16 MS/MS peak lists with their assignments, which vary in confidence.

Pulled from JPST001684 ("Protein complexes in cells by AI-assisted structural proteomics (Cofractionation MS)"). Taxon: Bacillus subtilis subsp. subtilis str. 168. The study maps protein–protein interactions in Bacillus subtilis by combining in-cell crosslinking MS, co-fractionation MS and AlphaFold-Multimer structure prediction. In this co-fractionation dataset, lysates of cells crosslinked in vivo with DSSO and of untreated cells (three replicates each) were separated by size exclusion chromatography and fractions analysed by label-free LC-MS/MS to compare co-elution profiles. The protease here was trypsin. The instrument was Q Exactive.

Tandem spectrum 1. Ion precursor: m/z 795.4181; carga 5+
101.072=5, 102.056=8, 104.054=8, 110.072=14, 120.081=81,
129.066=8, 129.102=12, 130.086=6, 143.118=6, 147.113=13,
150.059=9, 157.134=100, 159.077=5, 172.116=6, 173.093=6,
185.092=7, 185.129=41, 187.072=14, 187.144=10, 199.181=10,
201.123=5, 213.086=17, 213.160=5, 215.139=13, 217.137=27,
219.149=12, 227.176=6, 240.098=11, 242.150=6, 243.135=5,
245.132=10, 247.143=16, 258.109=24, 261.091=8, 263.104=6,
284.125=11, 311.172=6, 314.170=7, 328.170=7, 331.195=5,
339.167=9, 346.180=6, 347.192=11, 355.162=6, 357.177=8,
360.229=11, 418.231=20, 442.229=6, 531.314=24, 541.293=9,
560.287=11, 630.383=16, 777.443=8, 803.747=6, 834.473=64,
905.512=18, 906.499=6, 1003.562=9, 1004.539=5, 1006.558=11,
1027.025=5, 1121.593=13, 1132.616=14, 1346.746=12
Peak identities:
a2: 157.134
imm. F: 120.081
y8: 834.473
b2: 185.129
y5: 531.314
int. EQ: 258.109
y4: 418.231
y9: 905.512
y6: 630.383
int. FV: 247.143
imm. H: 110.072
y1: 147.113
int. IE-28: 215.139
y11: 1121.593
int. FV-28: 219.149
y1-18: 129.102
int. EQ-18: 240.098
int. FVL: 360.229
y3: 347.192
y10: 1006.558
int. LL-28: 199.181
int. EQV-18: 339.167
b5: 541.293
y7: 777.443
int. EQV: 357.177
int. AG: 129.066
imm. E: 102.056
b3: 314.170
int. LQ: 242.150
int. FD: 263.104
y1-17: 130.086
b4: 442.229
int. TA: 173.093
int. LL: 227.176
int. VL: 213.160
b18-17^2+: 1027.025
imm. Q: 101.072
int. IE: 243.135
Assignment: AIEQVLQSEHIQLLGVHC[+71.0371]HIGSQIFDTAGFVLAAEK
Confidence in the match: strong

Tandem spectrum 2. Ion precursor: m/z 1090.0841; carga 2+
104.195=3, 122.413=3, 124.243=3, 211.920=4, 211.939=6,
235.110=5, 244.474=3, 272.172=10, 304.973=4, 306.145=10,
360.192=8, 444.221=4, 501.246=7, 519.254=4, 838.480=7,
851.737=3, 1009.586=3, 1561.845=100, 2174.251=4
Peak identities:
y15: 1561.845
b3: 306.145
y2: 272.172
b6-18: 501.246
y8: 838.480
b2: 235.110
b5-18: 444.221
b6: 519.254
Assignment: SFAVGGVPPEVMGIGPVEAIPR
Confidence in the match: strong
Residues the ladder does not order: S1-F2, V4-G6, P8-I14, G15-I20, P21-R22

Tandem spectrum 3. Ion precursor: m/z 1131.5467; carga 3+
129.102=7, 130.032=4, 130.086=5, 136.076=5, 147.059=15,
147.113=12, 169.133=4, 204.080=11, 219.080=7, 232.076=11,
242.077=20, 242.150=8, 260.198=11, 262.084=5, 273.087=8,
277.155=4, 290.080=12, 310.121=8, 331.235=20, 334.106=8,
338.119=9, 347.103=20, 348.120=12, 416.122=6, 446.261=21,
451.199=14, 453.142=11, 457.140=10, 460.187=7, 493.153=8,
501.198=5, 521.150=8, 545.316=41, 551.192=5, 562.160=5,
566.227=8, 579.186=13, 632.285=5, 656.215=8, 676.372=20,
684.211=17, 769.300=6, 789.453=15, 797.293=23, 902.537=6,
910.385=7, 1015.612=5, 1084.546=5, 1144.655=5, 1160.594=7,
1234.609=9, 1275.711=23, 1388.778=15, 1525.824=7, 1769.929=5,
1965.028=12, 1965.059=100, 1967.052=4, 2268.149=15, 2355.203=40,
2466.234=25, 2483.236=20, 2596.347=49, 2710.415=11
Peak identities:
y17: 1965.059
y23: 2596.347
y21: 2355.203
y22-17: 2466.234
y11: 1275.711
b6: 797.293
y4: 446.261
y3: 331.235
b3: 347.103
y22: 2483.236
y6: 676.372
b5: 684.211
y12: 1388.778
y7: 789.453
y20: 2268.149
int. C[+71.0371]YI: 451.199
y1: 147.113
int. C[+71.0371]D: 290.080
int. DC[+71.0371]Y: 453.142
a2: 204.080
y2: 260.198
b2: 232.076
int. C[+71.0371]Y: 338.119
b4: 521.150
a5: 656.215
int. DC[+71.0371]YI: 566.227
int. C[+71.0371]Y-28: 310.121
a4: 493.153
int. IQ: 242.150
y1-18: 129.102
b7: 910.385
a6: 769.300
y8: 902.537
y10: 1144.655
y9: 1015.612
y1-17: 130.086
int. C[+71.0371]D-28: 262.084
imm. Y: 136.076
int. YI: 277.155
Assignment: GC[+71.0371]DC[+71.0371]YIIQSTSDPVNEHIMELLIMVDALK
Confidence in the match: strong

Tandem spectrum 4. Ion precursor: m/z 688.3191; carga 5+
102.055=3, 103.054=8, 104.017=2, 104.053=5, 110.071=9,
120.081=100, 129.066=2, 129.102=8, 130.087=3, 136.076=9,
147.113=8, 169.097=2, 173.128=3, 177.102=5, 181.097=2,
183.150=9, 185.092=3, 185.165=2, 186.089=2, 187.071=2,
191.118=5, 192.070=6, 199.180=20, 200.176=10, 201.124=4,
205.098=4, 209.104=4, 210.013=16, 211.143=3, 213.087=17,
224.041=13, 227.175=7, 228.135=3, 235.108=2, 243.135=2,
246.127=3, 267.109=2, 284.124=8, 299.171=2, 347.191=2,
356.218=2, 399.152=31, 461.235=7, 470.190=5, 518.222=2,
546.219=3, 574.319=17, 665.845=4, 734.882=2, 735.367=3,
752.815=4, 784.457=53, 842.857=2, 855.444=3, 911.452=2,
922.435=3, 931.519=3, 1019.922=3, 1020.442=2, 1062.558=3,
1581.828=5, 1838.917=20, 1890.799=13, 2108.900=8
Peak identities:
imm. F: 120.081
y7: 784.457
int. PDAD: 399.152
int. II-28: 199.180
int. PD: 213.087
y5: 574.319
b15: 1890.799
int. PI-28: 183.150
imm. H: 110.071
imm. Y: 136.076
b17: 2108.900
y1: 147.113
y1-18: 129.102
int. APD: 284.124
y4: 461.235
int. II: 227.175
imm. M: 104.053
int. GF-28: 177.102
int. GF: 205.098
b11^2+: 752.815
int. PDADF: 546.219
int. PI: 211.143
a2: 246.127
int. IN: 228.135
int. PD-28: 185.092
imm. E: 102.055
y1-17: 130.087
y8: 931.519
int. NA: 186.089
b13-18^2+: 842.857
int. AP: 169.097
int. DA: 187.071
y3: 347.191
int. INA: 299.171
int. EH: 267.109
Assignment: C[+71.0371]VEHYFKHEEMPTMGFAPDADFPIINAEK
Confidence in the match: strong

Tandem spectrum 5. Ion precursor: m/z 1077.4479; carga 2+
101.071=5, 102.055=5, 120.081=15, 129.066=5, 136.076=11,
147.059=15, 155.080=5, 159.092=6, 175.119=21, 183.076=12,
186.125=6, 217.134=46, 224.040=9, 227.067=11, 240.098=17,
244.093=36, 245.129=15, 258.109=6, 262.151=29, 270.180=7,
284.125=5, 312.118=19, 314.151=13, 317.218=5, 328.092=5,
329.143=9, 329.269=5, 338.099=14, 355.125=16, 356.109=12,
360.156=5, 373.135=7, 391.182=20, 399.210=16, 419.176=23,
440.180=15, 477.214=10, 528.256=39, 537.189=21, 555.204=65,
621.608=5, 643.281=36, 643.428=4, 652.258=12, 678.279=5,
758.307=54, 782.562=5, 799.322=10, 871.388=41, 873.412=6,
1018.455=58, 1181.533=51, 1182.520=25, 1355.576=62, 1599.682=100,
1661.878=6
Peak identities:
y12: 1599.682
b5: 555.204
y10: 1355.576
y8: 1018.455
y6: 758.307
y9: 1181.533
y7: 871.388
y4: 528.256
y5: 643.281
int. QD: 244.093
y2: 262.151
int. PFC[+71.0371]: 419.176
b5-18: 537.189
y1: 175.119
b3: 312.118
int. EQ-18: 240.098
y3: 399.210
int. EQD-18: 355.125
imm. F: 120.081
y2-17: 245.129
b4: 440.180
b6: 652.258
b2: 183.076
imm. Y: 136.076
b7: 799.322
int. AEQ: 329.143
int. EQD: 373.135
int. EQ: 258.109
a3: 284.125
imm. Q: 101.071
imm. E: 102.055
a2: 155.080
int. DPF: 360.156
y10^2+: 678.279
Assignment: [-17.0265]-QAEQDPFC[+71.0371]YFIDDEHSR
Confidence in the match: strong

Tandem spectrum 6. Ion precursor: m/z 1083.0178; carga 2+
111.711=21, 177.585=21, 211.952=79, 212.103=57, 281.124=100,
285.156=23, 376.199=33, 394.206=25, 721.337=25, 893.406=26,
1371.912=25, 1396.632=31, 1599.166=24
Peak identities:
b3-18: 281.124
b2: 212.103
y13: 1396.632
y8: 893.406
b4-18: 394.206
Assignment: NPSILMLDEATSSLDSQSEK
Confidence in the match: weak

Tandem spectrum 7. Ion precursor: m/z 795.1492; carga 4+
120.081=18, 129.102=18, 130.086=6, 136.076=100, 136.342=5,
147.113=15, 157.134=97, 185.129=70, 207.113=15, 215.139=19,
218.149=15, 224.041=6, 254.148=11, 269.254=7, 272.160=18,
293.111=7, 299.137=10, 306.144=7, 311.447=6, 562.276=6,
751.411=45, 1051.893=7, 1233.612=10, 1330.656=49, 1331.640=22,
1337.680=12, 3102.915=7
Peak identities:
imm. Y: 136.076
a2: 157.134
b2: 185.129
y13: 1330.656
y7: 751.411
int. TL: 215.139
b3: 272.160
imm. F: 120.081
y1-18: 129.102
y1: 147.113
y2: 218.149
b3-18: 254.148
y12: 1233.612
int. ASF: 306.144
y1-17: 130.086
Assignment: IASFLENHPAVQTLYYPGSSNHPGHELAK
Confidence in the match: strong
Residues the ladder does not order: I1-A2, F4-Y16, G18-H22, P23-L27

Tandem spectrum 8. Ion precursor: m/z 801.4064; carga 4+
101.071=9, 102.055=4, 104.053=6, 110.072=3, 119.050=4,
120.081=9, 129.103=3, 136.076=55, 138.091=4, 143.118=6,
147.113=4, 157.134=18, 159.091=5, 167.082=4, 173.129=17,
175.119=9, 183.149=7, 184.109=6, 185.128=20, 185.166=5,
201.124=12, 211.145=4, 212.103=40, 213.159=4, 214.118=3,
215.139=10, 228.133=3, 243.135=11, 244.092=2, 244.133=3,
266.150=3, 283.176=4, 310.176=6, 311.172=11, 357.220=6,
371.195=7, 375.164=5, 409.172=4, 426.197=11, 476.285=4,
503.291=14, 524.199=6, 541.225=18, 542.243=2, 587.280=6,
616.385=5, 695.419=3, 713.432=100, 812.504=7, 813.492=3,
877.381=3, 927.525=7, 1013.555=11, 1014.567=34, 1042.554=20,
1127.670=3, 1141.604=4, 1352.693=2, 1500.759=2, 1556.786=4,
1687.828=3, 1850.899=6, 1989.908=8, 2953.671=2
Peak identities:
y6: 713.432
imm. Y: 136.076
int. PN: 212.103
y9: 1042.554
int. PNVDD: 541.225
int. LS-28: 173.129
y4: 503.291
int. LS: 201.124
b2: 243.135
int. PNVD: 426.197
int. PNV: 311.172
a2: 215.139
imm. Q: 101.071
y1: 175.119
b3: 371.195
y8: 927.525
y7: 812.504
int. PL-28: 183.149
imm. M: 104.053
int. PN-28: 184.109
b16: 1850.899
y6^2+: 357.220
y5: 616.385
int. VI-28: 185.166
int. YPN: 375.164
y10: 1141.604
b14: 1556.786
imm. E: 102.055
int. VI: 213.159
int. PL: 211.145
imm. H: 110.072
y6-18: 695.419
int. NV: 214.118
b15: 1687.828
y12: 1352.693
Assignment: LEQYDVIIHTTSVGMYPNVDDVPLSLQR
Confidence in the match: strong
Residues the ladder does not order: L1-E2, Y4-G14, P17-N18, S25-Q27

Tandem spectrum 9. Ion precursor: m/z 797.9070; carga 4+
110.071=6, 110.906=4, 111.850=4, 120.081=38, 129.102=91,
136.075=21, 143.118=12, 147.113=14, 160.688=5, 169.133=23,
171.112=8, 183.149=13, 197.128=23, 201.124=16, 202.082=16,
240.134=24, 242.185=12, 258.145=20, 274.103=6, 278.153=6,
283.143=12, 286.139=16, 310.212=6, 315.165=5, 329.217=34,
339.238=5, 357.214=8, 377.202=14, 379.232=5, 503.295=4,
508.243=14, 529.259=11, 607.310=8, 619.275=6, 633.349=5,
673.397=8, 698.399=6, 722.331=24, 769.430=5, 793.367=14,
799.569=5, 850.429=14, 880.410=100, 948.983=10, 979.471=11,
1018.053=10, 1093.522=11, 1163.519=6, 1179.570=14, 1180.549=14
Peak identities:
y8: 880.410
y1-18: 129.102
y6: 722.331
y2-18: 258.145
int. ADV: 286.139
y1: 147.113
b15^2+: 850.429
y7: 793.367
y11: 1180.549
y4: 508.243
y3: 377.202
b2: 242.185
y9: 979.471
y10: 1093.522
y5: 607.310
int. KEV: 357.214
y11-17: 1163.519
int. PVI: 310.212
int. SAD: 274.103
b6: 698.399
int. KDA: 315.165
Assignment: LKEVLDAC[+71.0371]DIKDADVPVISNVSADVMTEK
Confidence in the match: strong

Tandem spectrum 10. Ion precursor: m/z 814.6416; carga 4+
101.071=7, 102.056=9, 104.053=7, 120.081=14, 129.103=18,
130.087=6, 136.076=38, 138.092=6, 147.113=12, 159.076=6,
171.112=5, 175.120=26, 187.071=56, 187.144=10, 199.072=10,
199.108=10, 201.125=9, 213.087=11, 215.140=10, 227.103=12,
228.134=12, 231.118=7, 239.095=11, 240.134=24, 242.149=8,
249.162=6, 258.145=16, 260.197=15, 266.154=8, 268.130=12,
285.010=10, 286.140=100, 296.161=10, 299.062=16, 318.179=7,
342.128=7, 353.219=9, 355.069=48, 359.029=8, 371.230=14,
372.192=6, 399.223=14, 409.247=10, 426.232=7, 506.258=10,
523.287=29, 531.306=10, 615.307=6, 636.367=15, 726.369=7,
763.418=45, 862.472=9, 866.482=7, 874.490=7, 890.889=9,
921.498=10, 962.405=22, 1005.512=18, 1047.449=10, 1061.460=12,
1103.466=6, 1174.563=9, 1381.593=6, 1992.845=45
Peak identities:
b3: 286.140
b2: 187.071
y16: 1992.845
imm. Y: 136.076
int. PPTIN: 523.287
y1: 175.120
y8: 1005.512
a3: 258.145
int. PPTINI: 636.367
a4: 371.230
b4: 399.223
b3-18: 268.130
int. IN: 228.134
int. PD: 213.087
y4: 531.306
y17^2+: 1047.449
b9: 921.498
int. PPT: 296.161
int. IPPT: 409.247
int. TI: 215.140
int. PT: 199.108
int. TI-28: 187.144
a1: 102.056
y14^2+: 890.889
y4^2+: 266.154
int. IQ: 242.149
int. PTIN: 426.232
imm. Q: 101.071
int. PDE: 342.128
a2: 159.076
y6^2+: 372.192
int. PT-28: 171.112
Assignment: EGVIPPTINIQTPDEEC[+71.0371]DLDYVPDEARR
Confidence in the match: strong

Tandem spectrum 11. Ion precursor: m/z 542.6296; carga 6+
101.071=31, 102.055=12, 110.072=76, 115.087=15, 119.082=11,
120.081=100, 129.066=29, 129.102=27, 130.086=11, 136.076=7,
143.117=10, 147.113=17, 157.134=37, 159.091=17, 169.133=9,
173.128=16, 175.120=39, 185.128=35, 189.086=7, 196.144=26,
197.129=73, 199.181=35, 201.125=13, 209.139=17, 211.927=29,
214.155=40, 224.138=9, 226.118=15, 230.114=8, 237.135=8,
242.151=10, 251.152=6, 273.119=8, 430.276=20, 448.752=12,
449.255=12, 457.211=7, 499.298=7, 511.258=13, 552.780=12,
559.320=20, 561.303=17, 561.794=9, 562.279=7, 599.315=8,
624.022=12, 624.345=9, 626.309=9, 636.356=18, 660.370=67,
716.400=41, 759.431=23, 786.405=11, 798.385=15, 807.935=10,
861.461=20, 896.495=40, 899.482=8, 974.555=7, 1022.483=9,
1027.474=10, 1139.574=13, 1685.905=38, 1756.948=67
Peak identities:
imm. F: 120.081
imm. H: 110.072
y6: 660.370
y16: 1756.948
a2: 214.155
y8: 896.495
y1: 175.120
y15: 1685.905
int. IA-28: 157.134
int. IA: 185.128
a1: 101.071
y7: 759.431
y5: 559.320
y4: 430.276
y10^2+: 561.303
int. HV-28: 209.139
int. SI-28: 173.128
int. PQ: 226.118
b9-18^2+: 511.258
int. SI: 201.125
y8^2+ 13C: 449.255
y8^2+: 448.752
y17^3+: 624.022
imm. E: 102.055
b2: 242.151
y14^2+: 807.935
b2-18: 224.138
b11-17^2+: 626.309
b9-17: 1022.483
int. HV: 237.135
b5-18: 599.315
int. TQ: 230.114
b10-17^2+: 562.279
int. IH: 251.152
Assignment: QIFDIHGLDTQIIAASIRHPQHVTEAALR
Confidence in the match: strong
Residues the ladder does not order: Q1-I2, F3-I12, S16-H19, P20-Q21, A26-L28

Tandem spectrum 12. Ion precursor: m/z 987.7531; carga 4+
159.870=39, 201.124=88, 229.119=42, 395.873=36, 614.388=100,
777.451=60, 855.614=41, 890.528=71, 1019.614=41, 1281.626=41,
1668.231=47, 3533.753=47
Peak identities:
y6: 614.388
int. VT: 201.124
y8: 890.528
y7: 777.451
int. ID: 229.119
b11: 1281.626
Assignment: RHM[+15.9949]QNGVTLIDPM[+15.9949]NTYISPDAVIGSDTVIYPGTVIK
Confidence in the match: weak

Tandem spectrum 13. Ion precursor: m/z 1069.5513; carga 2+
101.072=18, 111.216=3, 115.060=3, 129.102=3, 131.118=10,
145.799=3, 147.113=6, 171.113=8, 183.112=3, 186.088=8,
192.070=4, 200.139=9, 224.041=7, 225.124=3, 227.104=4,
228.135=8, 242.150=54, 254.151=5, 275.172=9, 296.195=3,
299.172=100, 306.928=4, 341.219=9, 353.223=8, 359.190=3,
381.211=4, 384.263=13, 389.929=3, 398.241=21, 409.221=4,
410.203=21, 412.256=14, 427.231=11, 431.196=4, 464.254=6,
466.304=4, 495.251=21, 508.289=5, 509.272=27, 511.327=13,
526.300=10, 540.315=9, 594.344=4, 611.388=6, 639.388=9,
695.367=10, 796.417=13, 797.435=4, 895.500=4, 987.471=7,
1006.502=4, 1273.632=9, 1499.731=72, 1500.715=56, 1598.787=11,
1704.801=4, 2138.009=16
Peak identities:
b3: 299.172
y13: 1499.731
b2: 242.150
int. GIQV: 398.241
y4: 495.251
imm. Q: 101.072
b4: 412.256
a4: 384.263
y7: 796.417
int. QGIQ: 427.231
y14: 1598.787
y6: 695.367
int. QV-28: 200.139
y11: 1273.632
y2: 275.172
b6: 639.388
int. IQV: 341.219
b5: 540.315
int. GI: 171.113
int. QV: 228.135
int. QG: 186.088
a6: 611.388
y1: 147.113
int. PE: 227.104
int. PEGF: 431.196
y8: 895.500
y1-18: 129.102
b2-17: 225.124
Assignment: IQGIQVPEGFC[+71.0371]VTTVGYQK
Confidence in the match: strong

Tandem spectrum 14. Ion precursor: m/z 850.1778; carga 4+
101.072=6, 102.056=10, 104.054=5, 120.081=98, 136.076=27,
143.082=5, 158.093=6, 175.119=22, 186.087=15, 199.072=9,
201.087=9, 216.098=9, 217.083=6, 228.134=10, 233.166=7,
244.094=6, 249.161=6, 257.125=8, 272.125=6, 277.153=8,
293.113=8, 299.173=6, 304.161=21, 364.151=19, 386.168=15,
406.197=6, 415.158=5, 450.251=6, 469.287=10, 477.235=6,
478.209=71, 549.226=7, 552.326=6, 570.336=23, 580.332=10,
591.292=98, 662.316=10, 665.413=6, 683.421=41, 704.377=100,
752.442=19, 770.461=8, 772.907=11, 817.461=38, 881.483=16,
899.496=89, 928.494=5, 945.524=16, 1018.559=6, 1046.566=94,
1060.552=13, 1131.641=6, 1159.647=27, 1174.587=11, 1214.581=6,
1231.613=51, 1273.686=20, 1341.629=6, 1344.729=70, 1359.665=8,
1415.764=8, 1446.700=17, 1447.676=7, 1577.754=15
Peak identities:
y5: 704.377
imm. F: 120.081
y4: 591.292
b10: 1046.566
b9: 899.496
y3: 478.209
b13: 1344.729
y10: 1231.613
b7: 683.421
y6: 817.461
imm. Y: 136.076
b11: 1159.647
b6: 570.336
y1: 175.119
y2: 304.161
b12: 1273.686
b8-18: 752.442
int. SEF: 364.151
y12: 1446.700
y7: 945.524
b9-18: 881.483
int. NA: 186.087
y13: 1577.754
int. NAAE: 386.168
y8: 1060.552
y9: 1174.587
b15^2+: 772.907
b5: 469.287
imm. E: 102.056
int. IN: 228.134
b11^2+: 580.332
int. SE-18: 199.072
int. AE: 201.087
int. SQ: 216.098
int. EY: 293.113
y11: 1359.665
int. NAA: 257.125
b14: 1415.764
int. YI: 277.153
b8: 770.461
int. SE: 217.083
b7-18: 665.413
int. YI-28: 249.161
int. AAE: 272.125
int. ISEF: 477.235
b6-18: 552.326
imm. Q: 101.072
int. DQ: 244.094
y10-17: 1214.581
int. EYI: 406.197
y1-17: 158.093
b9^2+: 450.251
int. INA: 299.173
imm. M: 104.054
y7-17: 928.494
int. QGND: 415.158
int. AA: 143.082
Assignment: RGLAATISEFINAAEYIMSQGNDQIILC[+71.0371]ER
Confidence in the match: strong

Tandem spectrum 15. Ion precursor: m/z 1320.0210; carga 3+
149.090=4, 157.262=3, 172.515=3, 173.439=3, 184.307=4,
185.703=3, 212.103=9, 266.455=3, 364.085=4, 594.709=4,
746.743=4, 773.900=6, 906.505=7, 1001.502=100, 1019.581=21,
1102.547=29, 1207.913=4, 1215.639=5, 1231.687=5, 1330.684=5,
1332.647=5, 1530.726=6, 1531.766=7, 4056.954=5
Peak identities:
y9: 1001.502
y10: 1102.547
b10: 1019.581
int. PN: 212.103
b9: 906.505
y14: 1530.726
y12: 1330.684
y11: 1215.639
Assignment: VTGHLLGVEIPNPSMISEEVIIVAEDLTPSDTAQLNR
Confidence in the match: weak

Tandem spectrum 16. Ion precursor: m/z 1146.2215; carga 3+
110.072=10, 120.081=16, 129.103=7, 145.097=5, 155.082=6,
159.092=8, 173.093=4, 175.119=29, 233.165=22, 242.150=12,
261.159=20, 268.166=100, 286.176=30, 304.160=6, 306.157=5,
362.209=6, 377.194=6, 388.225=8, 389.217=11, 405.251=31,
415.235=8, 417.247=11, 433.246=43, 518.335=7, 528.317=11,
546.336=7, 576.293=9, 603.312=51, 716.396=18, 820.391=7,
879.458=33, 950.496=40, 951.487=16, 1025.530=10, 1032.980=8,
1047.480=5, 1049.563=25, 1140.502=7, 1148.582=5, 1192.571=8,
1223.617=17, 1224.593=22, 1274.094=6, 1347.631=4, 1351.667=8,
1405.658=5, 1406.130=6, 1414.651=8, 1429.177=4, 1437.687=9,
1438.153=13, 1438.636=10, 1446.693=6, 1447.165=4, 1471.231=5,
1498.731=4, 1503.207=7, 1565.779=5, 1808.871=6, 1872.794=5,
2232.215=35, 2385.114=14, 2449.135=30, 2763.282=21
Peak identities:
b3-18: 268.166
y5: 603.312
b4: 433.246
y8: 950.496
y7: 879.458
a4: 405.251
b3: 286.176
y1: 175.119
y9: 1049.563
int. LF-28: 233.165
y24: 2763.282
int. LF: 261.159
y6: 716.396
y10: 1223.617
imm. F: 120.081
int. IQ: 242.150
b5-18: 528.317
y3: 417.247
int. FIQ: 389.217
imm. H: 110.072
int. PAHAQA: 576.293
b26-17^2+: 1437.687
imm. W: 159.092
b4-18: 415.235
y11: 1351.667
a5: 518.335
b5: 546.336
b2-18: 155.082
y2: 304.160
int. PAHA: 377.194
int. TLF: 362.209
y22^2+: 1274.094
int. PAH: 306.157
a2: 145.097
b2: 173.093
Assignment: ATLFIQSEVPAHAQAGWMM[+15.9949]QC[+71.0371]VAYIGELER
Confidence in the match: moderate
Next best: ATLFIQSEVPAHAQAGWM[+15.9949]MQC[+71.0371]VAYIGELER, very weak
The fragments leave the site open.